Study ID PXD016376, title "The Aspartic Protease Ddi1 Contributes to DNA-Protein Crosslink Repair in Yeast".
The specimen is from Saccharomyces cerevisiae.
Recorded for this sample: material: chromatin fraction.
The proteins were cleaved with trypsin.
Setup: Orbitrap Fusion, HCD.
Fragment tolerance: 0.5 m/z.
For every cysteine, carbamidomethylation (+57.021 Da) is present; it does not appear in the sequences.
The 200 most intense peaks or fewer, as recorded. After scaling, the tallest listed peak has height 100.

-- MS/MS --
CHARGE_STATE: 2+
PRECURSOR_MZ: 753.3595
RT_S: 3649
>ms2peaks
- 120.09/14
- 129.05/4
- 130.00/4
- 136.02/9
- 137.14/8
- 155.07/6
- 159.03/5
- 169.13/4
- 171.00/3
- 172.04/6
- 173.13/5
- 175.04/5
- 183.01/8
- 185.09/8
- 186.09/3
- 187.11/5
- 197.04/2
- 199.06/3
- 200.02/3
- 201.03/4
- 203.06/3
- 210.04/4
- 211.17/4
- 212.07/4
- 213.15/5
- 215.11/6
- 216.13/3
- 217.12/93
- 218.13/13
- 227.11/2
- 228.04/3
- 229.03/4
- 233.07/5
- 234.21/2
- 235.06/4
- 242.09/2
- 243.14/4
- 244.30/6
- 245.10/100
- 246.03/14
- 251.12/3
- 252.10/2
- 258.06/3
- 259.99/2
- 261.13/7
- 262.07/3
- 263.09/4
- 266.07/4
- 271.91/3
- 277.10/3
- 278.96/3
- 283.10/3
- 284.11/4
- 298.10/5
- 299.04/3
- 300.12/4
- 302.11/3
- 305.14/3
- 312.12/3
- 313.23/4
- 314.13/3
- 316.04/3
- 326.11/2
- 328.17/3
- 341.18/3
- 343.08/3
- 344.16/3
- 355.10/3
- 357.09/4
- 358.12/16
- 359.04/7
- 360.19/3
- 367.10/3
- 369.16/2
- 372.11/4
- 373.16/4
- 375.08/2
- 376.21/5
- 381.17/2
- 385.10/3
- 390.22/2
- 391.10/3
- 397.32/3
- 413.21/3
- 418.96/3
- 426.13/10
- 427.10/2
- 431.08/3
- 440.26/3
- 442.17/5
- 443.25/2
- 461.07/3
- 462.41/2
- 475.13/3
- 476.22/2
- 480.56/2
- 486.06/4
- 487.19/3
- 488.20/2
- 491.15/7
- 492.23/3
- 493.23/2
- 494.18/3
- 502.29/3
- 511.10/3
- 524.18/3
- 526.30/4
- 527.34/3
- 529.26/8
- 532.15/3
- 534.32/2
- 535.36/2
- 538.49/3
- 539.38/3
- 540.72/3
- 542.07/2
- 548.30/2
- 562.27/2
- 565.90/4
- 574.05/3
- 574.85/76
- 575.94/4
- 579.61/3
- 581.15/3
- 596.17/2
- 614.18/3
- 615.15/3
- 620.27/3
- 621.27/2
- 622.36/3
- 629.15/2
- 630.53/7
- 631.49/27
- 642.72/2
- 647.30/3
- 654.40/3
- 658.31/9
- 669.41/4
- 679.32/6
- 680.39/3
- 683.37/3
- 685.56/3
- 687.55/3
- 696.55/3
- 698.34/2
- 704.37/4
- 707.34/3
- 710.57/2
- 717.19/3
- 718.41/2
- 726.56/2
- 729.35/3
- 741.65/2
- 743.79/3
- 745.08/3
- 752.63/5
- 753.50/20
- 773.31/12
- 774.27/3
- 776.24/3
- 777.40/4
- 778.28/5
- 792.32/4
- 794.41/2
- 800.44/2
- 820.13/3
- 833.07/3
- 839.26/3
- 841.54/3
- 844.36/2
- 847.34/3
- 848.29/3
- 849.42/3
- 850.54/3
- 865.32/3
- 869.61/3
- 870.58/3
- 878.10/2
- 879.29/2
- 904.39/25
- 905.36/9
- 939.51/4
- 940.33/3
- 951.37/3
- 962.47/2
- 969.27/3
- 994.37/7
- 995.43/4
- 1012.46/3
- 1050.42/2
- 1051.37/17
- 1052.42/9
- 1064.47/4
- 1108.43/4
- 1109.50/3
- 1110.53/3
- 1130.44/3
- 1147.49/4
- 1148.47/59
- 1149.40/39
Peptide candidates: {"MLLPFMDESSAEK(+8.01)": "99%"}
Modified residues: a heavy SILAC label on K13
Molecular formula: C59[13C]6H104N12[15N]2O22S2
Precursor error: +0.8 ppm
Bond coverage: 10 of 12
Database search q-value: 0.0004
Source protein: rDNA transcriptional regulator POL5 (POL5, P39985)
Organism: Saccharomyces cerevisiae
Neutral mass: 1504.704 Da
Order not fixed by the main ion series: M1-L2, S10-A11
Peak identities:
mz,ion
245.10,b2
217.12,a2
574.85,y10(2+)
1148.47,y10
1149.40,y10 iso1
631.49,y11(2+)
904.39,y8
1051.37,y9
358.12,b3
120.09,immonium F
773.31,y7
658.31,y6
905.36,y8 iso1
1052.42,y9 iso1
529.26,y5
155.07,y1
442.17,y4
284.11,y2
1064.47,b9
774.27,y7 iso1
227.11,b2-H2O